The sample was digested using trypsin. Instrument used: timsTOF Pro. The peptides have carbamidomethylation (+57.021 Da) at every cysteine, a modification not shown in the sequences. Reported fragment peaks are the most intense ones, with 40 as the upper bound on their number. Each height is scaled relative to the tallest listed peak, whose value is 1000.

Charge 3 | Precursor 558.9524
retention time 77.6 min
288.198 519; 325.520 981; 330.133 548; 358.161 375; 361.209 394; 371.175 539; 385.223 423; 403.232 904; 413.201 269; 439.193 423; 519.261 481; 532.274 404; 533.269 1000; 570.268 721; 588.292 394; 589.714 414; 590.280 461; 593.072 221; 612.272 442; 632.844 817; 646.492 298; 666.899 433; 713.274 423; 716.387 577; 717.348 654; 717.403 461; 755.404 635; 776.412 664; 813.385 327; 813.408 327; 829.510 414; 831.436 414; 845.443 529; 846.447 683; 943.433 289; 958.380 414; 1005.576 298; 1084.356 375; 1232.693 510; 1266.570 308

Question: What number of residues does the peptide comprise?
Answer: 14 residues long.

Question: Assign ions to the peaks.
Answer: 288.198 = y2, 330.133 = internal EEA, 358.161 = internal IED, 385.223 = y3-H2O, 403.232 = y3, 532.274 = y4, 570.268 = b5-H2O, 588.292 = b5, 716.387 = y6, 717.348 = y12²⁺, 813.385 = b7-NH3, 845.443 = y7

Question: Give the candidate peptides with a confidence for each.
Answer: IQMNTIEEAIEDIR, 0.99

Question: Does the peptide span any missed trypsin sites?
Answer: Zero.

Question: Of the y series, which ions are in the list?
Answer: y2, y3, y4, y6, y7 and y12.

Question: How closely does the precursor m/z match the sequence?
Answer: The theoretical m/z is 558.9504, which gives an error of +3.5 ppm.

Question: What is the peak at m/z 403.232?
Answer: That peak, m/z 403.232, is y3: the last 3 residues (DIR), charge 1+.